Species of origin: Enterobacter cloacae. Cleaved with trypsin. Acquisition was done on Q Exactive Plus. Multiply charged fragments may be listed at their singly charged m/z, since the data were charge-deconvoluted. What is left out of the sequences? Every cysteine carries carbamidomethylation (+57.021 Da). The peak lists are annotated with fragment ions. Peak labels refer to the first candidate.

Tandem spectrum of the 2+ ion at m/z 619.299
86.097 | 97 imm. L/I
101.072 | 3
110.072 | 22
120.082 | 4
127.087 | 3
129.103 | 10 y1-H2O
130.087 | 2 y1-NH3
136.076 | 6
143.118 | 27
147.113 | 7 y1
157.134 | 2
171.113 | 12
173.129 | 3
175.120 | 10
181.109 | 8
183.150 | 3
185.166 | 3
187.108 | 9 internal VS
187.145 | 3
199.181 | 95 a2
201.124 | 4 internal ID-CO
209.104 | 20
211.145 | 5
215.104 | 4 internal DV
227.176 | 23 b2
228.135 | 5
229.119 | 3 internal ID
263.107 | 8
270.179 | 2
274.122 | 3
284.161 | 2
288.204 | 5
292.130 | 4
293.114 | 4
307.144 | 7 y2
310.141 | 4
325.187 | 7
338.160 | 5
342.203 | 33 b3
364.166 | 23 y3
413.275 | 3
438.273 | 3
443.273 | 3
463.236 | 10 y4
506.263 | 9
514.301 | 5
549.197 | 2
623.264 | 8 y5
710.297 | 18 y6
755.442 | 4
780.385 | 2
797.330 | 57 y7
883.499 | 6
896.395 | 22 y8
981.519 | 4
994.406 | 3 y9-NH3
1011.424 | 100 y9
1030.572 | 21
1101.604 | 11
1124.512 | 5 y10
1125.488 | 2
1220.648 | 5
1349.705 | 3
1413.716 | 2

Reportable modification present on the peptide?
Negative.

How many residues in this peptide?
Residues: 11.

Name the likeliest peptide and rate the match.
LIDVSSCVGCK [secure]